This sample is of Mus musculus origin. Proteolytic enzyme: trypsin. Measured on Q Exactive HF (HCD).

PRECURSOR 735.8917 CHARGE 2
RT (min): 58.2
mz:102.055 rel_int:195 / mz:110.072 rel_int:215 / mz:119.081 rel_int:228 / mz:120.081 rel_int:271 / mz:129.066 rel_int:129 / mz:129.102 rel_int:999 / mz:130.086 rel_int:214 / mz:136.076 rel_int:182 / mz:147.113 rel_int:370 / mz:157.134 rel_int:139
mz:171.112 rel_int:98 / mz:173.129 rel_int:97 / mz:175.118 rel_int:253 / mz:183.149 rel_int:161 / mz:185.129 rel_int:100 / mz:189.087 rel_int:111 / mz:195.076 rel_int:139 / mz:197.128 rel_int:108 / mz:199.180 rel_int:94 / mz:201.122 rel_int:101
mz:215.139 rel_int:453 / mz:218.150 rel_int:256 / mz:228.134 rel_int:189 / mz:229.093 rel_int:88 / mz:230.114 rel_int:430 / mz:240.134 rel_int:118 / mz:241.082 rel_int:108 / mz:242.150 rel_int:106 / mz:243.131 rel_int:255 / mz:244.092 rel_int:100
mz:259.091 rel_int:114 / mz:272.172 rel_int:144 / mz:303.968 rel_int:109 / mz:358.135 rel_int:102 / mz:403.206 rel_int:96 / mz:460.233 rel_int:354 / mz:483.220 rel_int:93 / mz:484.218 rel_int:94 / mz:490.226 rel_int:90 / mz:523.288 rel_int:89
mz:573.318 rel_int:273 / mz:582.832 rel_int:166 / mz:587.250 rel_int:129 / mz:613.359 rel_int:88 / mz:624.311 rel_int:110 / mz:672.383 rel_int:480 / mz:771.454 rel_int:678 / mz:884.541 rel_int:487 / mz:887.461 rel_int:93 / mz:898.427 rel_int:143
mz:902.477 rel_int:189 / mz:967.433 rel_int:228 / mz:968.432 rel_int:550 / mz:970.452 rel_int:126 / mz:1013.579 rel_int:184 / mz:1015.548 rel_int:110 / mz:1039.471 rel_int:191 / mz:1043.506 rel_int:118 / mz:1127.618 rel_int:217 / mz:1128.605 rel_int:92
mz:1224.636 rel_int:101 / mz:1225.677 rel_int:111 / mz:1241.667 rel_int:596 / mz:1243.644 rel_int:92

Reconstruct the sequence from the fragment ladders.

Charge 2+ and m/z 735.8917 put the neutral mass of the precursor at 1469.769 Da.

With water plus a proton (19.018) as the starting point, the y ladder from the C-terminus reads:
y1 175.118: +156.100 = R
y2 272.172: +97.054 = P
y3 403.206: +131.034 = M
y4 460.233: +57.027 = G
y5 573.318: +113.085 = L/I
y6 672.383: +99.065 = V
y7 771.454: +99.071 = V
y8 884.541: +113.087 = L/I
y9 1013.579: +129.038 = E
y10 1127.618: +114.039 = N
y11 1241.667: +114.049 = N
Taking the last y ion from MH+ leaves 229.11 = maybe Q + T; order not shown

So far the sequence reads {229.11}NNELVVLGMPR, with masses in place of the unread parts. Read L as L or I.

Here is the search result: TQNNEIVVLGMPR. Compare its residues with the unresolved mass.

229.11 Da is TQ, whose residues add up to 229.106.
Calculated mass 1469.766 Da; observed 1469.769 Da.

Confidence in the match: near certain
Assigned peaks: {"102.055": "immonium E", "175.118": "y1", "230.114": "b2", "272.172": "y2", "358.135": "int. NNE", "403.206": "y3", "460.233": "y4", "573.318": "y5", "672.383": "y6", "771.454": "y7", "884.541": "y8", "1013.579": "y9", "1127.618": "y10", "1224.636": "y11-NH3", "1241.667": "y11"}